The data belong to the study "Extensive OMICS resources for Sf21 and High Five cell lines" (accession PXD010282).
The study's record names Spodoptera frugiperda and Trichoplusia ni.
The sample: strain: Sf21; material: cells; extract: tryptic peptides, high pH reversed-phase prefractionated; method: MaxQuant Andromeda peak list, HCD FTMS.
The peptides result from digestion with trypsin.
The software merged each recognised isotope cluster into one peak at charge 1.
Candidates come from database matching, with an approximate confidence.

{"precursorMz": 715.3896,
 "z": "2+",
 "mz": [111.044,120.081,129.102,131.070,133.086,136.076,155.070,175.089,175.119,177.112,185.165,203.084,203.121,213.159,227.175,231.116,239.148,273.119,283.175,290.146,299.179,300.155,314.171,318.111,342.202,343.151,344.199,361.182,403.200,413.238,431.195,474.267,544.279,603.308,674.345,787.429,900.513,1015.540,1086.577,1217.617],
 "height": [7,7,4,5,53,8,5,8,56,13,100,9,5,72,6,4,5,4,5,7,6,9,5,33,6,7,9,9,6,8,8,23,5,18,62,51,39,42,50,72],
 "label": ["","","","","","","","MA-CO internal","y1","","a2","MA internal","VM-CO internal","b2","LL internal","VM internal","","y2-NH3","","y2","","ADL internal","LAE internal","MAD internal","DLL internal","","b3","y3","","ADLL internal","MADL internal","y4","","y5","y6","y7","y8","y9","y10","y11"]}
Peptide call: LVMADLLAELADR
Chance of being right: 0.99
PTMs: none; Calculated monoisotopic mass: 1428.7647 Da; Share of listed intensity explained: 84%; Backbone bonds with an ion: 11 of 12; Observed mass: 1428.765 Da